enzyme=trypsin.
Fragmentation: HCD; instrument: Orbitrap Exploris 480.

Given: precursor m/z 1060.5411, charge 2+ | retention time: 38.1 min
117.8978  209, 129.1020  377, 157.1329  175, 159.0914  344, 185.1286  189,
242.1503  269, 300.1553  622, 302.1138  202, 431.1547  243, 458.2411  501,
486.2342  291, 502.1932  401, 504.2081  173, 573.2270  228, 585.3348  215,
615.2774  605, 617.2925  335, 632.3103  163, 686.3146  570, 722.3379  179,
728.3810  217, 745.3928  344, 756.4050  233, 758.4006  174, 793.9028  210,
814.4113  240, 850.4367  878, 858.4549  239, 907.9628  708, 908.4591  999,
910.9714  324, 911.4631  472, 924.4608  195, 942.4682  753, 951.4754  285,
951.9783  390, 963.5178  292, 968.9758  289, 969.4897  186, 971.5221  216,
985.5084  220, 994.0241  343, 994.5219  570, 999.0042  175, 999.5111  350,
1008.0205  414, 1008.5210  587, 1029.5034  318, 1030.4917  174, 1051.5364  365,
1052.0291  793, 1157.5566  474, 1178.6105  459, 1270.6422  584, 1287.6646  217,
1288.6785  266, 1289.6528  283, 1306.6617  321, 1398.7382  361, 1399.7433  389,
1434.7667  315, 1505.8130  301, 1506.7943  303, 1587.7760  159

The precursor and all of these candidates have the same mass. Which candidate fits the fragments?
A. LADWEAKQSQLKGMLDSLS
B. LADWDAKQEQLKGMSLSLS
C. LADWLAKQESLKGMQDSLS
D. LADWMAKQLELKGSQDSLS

The answer is A, LADWEAKQSQLKGMLDSLS. The counts of b and y ions that match are 24 for A, 7 for B, 8 for C and 8 for D.

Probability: 0.99
Peak labels:
722.3379: y7
850.4367: y8
963.5178: y9
1178.6105: y11
1306.6617: y12
1434.7667: y13
1505.8130: y14
910.9714: y16^2+
185.1286: b2
300.1553: b3
486.2342: b4
615.2774: b5
686.3146: b6
814.4113: b7
942.4682: b8
1029.5034: b9
1157.5566: b10
1270.6422: b11
1398.7382: b12
728.3810: b13^2+
793.9028: b14^2+
907.9628: b16^2+
951.4754: b17^2+
1008.0205: b18^2+
1289.6528: y12-NH3
924.4608: b8-H2O
999.0042: b18-H2O^2+
999.5111: b18-NH3^2+
157.1329: a2
458.2411: a4
1051.5364: p-H2O^2+
1052.0291: p-NH3^2+
242.1503: int. QL
302.1138: int. DW
431.1547: int. DWE
502.1932: int. ADWE
159.0914: W immonium
908.4591: b16^2+ isotope
951.9783: b17^2+ isotope
1008.5210: b18^2+ isotope
1399.7433: b12 isotope